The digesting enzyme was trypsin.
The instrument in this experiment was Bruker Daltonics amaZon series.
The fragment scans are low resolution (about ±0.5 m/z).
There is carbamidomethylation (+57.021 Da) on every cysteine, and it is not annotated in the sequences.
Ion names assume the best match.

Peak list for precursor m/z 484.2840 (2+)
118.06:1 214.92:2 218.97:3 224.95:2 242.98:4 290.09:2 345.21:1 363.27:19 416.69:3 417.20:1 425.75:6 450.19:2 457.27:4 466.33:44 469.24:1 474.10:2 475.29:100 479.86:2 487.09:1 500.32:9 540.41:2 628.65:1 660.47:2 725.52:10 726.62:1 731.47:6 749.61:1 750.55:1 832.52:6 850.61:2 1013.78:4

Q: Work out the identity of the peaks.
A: {"y1": 118.06, "y2": 218.97, "y5": 500.32, "y7": 725.52, "y7++": 363.27, "b2": 242.98, "b8": 850.61, "b8++": 425.75, "b4-H2O": 450.19, "b6-H2O": 660.47, "b7-H2O": 731.47, "b8-H2O": 832.52, "p-H2O++": 475.29, "y7 iso1": 726.62}

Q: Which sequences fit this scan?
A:
1. ELPKPIATV (0.99)

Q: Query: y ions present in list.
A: y1, y2, y5 and y7.